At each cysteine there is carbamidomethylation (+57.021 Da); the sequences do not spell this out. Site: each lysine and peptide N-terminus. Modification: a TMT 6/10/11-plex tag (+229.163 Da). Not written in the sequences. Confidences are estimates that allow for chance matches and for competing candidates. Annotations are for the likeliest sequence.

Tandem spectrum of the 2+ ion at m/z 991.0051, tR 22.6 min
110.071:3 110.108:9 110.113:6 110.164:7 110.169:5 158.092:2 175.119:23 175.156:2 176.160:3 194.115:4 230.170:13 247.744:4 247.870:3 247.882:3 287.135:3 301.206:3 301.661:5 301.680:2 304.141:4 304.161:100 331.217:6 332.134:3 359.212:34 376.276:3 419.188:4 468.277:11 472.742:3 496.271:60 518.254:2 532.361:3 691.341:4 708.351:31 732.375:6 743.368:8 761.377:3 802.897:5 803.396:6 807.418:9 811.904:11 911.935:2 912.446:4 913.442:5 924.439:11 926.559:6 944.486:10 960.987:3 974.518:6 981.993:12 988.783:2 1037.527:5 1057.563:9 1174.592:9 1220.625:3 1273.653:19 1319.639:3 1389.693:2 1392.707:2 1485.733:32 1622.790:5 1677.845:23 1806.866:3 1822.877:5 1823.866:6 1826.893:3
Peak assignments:
110.071  imm. H
158.092  y1-NH3
175.119  y1
230.170  cleaved tag
287.135  y2-NH3
304.161  y2
331.217  a1
359.212  b1
419.188  y3
468.277  a2
496.271  b2
518.254  y4
708.351  b4
732.375  b11 2+
743.368  y13 2+
761.377  y7
802.897  y14-H2O 2+
803.396  y14-H2O 2+ M+1
807.418  b5
811.904  y14 2+
924.439  y8
944.486  b6
981.993  parent-H2O 2+
1037.527  y9
1057.563  b7
1174.592  y10
1220.625  b8
1273.653  y11
1392.707  b10
1485.733  y13
1622.790  y14
1677.845  b13
Peptide: EHPDVHIYTAAVDER
Reliability: 99%
Next best: none
PTMs: only the fixed ones
Monoisotopic mass: 1979.9904 Da
Explained intensity: 79%
Bond coverage: 12 of 14
Protein match: Uracil phosphoribosyltransferase (upp, A0A6P1ZEZ9)
Stretches of unproven order: P3-D4, T9-A10

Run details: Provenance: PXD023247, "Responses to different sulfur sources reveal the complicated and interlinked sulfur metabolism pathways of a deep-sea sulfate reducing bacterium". The biological source of the sample is Oceanidesulfovibrio marinus. Conditions of this sample: run type: fraction series; strain: CS1; material: cells. Proteolytic enzyme: trypsin. Note that the data were acquired on Q Exactive Plus with HCD fragmentation.